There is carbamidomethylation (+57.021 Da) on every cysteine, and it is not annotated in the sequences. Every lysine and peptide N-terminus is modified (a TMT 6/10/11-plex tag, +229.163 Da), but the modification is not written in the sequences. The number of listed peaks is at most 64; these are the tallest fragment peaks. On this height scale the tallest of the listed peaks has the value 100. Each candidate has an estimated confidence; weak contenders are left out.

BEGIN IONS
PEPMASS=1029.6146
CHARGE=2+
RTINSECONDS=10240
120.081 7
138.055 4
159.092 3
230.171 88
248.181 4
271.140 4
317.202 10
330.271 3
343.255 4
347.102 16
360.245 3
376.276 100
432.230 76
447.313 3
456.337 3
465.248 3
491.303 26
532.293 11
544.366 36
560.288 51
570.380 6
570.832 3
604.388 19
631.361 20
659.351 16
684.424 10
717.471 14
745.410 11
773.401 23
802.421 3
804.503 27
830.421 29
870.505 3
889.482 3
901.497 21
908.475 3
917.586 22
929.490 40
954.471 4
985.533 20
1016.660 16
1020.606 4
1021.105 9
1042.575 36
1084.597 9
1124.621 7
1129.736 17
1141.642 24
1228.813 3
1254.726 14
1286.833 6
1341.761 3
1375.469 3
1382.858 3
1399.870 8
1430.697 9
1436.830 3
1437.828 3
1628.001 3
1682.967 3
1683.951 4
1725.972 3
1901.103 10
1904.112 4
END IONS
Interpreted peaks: y1 +K = 376.28 | y2 +D = 491.30 | y3 +L = 604.39 | y4 +L = 717.47 | y5 +S = 804.50 | y6 +L = 917.59 | y7 +V = 1016.66 | y8 +L = 1129.74 | y9 +V = 1228.81 | y11 +NG = 1399.87 | b1 +S = 317.20 | b2 +D = 432.23 | b3 +Q = 560.29 | b4 +V = 659.35 | b5 +N = 773.40 | b6 +G = 830.42 | b7 +V = 929.49 | b8 +L = 1042.58 | b9 +V = 1141.64 | b10 +L = 1254.73 | b11 +S = 1341.76 | b14 +LLD = 1682.97 | y11-NH3 = 1382.86 | b9-NH3 = 1124.62 | b12-H2O = 1436.83 | b12-NH3 = 1437.83 | a3 = 532.29 | a4 = 631.36 | a5 = 745.41 | a6 = 802.42 | a7 = 901.50 | parent-H2O++ = 1020.61 | parent-NH3++ = 1021.11 | int VNG = 271.14 | intact tag = 230.17
Peptide candidates:
#1 SDQVNGVLVLSLLDK 99%
PTMs: only the fixed ones; Theoretical neutral mass: 2057.2138 Da; Protein: Caveolae-associated protein 1 (CAVIN1, Q6NZI2); Neutral mass: 2057.215 Da

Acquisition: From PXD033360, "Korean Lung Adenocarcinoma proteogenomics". Biological source: Homo sapiens. The sample: material: lung tissue; clinical group: never-smoker lung adenocarcinoma without EGFR or ALK alteration; extract: tryptic peptides, high-pH reversed-phase fraction, global proteome; fraction: 10. Proteins were cut into peptides with trypsin. The spectra come from Q Exactive, and fragmentation was by HCD.